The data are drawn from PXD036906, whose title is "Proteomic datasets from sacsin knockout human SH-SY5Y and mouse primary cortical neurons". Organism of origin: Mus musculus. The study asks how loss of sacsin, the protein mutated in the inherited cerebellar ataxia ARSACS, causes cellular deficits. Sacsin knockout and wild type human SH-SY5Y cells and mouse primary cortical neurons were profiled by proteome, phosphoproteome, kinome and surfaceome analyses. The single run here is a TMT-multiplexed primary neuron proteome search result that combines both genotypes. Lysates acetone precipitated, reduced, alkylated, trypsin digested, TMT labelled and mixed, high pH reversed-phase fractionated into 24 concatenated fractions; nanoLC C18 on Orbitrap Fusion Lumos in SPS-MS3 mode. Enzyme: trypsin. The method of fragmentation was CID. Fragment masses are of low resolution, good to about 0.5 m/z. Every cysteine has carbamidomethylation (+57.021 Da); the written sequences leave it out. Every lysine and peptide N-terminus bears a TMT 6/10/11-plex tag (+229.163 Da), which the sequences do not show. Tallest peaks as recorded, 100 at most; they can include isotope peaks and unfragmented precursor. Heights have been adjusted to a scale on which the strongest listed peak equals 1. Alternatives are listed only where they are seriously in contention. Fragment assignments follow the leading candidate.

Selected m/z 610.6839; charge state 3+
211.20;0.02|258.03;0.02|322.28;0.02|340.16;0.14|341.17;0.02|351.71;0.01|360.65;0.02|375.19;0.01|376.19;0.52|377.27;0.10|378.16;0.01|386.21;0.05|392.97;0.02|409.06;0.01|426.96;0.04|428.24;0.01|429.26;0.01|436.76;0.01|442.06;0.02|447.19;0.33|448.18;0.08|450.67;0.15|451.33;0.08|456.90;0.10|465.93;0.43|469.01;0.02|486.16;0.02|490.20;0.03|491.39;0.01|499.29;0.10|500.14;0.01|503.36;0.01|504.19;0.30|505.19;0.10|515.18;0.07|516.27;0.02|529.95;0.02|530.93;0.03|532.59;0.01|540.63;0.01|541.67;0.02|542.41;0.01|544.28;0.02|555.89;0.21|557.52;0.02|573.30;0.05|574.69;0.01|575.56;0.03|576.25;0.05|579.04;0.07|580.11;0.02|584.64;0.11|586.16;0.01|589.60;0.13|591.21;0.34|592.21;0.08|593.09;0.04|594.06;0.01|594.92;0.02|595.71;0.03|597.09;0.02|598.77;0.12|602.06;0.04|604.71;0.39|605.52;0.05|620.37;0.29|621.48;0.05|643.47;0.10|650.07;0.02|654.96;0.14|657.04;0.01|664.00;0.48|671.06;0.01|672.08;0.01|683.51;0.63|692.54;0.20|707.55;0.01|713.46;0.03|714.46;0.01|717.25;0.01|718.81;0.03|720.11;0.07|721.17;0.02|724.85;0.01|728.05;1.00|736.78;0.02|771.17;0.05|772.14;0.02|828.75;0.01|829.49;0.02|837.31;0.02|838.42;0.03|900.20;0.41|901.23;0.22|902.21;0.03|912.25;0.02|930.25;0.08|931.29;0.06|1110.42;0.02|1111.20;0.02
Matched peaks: {"376.19": "y1 +K", "447.19": "y2 +A", "504.19": "y3 +G", "591.21": "y4 +S", "465.93": "y7²⁺ +PLE", "515.18": "b3 +TAI", "450.67": "b6²⁺ +QQE", "499.29": "b7²⁺ +P", "555.89": "b8²⁺ +L", "620.37": "b9²⁺ +E", "664.00": "b10²⁺ +S", "692.54": "b11²⁺ +G", "728.05": "b12²⁺ +A", "573.30": "y4-H2O", "456.90": "y7-H2O²⁺", "490.20": "b7-H2O²⁺", "654.96": "b10-H2O²⁺", "683.51": "b11-H2O²⁺", "718.81": "b12-H2O²⁺", "604.71": "parent-H2O³⁺", "377.27": "y1+i", "448.18": "y2+i", "505.19": "y3+i", "516.27": "b3+i", "592.21": "y4+i"}
Peptide: TAIQQEPLESGAK
Assignment confidence: almost certain
Could also be: nothing close
Theoretical neutral mass: 1829.0300 Da
Matched intensity: 68%
Bond coverage: 8 of 12
Protein match: YLP motif-containing protein 1 (Ylpm1, Q9R0I7)
Species: Mus musculus